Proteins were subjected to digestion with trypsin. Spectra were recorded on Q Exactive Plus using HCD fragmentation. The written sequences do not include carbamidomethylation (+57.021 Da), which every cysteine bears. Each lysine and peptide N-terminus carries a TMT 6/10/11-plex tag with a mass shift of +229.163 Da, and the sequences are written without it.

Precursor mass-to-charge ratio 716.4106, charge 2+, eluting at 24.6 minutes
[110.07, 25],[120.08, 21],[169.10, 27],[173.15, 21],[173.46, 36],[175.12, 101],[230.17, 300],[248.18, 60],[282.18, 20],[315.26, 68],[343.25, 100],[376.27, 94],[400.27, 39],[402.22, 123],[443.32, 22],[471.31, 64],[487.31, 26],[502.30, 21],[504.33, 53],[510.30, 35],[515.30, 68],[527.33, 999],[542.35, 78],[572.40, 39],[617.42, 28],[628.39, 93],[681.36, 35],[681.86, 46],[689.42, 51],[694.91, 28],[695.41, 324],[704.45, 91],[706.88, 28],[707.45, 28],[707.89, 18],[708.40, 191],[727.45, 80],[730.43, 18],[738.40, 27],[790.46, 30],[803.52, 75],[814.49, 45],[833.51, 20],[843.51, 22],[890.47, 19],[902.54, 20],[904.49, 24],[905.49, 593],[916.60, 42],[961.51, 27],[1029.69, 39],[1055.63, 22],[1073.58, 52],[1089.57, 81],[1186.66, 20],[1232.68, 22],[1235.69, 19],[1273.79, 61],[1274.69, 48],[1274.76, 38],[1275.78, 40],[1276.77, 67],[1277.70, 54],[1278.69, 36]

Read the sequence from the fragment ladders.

The 2+ precursor ion, m/z 716.4106, has neutral mass 1430.807 Da.

The y ladder begins at 19.018 (water plus a proton) and is read from the C-terminus:
y1 175.12: +156.10 = R
y(n) 527.33: +352.21 = an unassigned stretch
y(n) 890.47: +363.14 = an unassigned stretch
y(n) 961.51: +71.04 = A
y(n) 1089.57: +128.06 = possibly Q, or A + G
Difference between MH+ and the last y ion: 342.24 = L/I with the terminal +229.16

b ions in order from the N-terminus, measured from a proton (1.007):
b1 343.25: +342.24 = L/I with the terminal +229.16
b2 400.27: +57.02 = G
b3 471.31: +71.04 = A
b4 542.35: +71.04 = A
b5 689.42: +147.07 = F
b6 790.46: +101.04 = T
b7 905.49: +115.03 = D
b9 1073.58: +168.09 = possibly A + P
b10 1186.66: +113.08 = L/I
Going from the last b ion to the whole peptide (MH+ minus water): 227.14 = possibly A + R, or L/I + N, or Q + V

Joining the ladders at b 1186.66 and y 175.12: 71.04 = A

Combined: LGAAFTD[gap 168.09]LAR. These steps give only the mass of each gap. Leu and Ile weigh the same, so both are written L.

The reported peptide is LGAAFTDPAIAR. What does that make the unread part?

168.09 = PA (calculated 168.090)
Its calculated mass is 1430.808 Da, and the precursor gives 1430.807.

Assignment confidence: confident, 99%
Marked peaks: 120.08 (immonium F) | 169.10 (internal-PA) | 175.12 (y1) | 230.17 (tag ion) | 282.18 (internal-PAI) | 315.26 (a1) | 343.25 (b1) | 400.27 (b2) | 443.32 (a3) | 471.31 (b3) | 510.30 (y5-NH3) | 527.33 (y5) | 542.35 (b4) | 689.42 (b5) | 707.89 (parent-NH3^2) | 790.46 (b6) | 890.47 (y8) | 905.49 (b7) | 961.51 (y9) | 1073.58 (b9) | 1089.57 (y11) | 1186.66 (b10)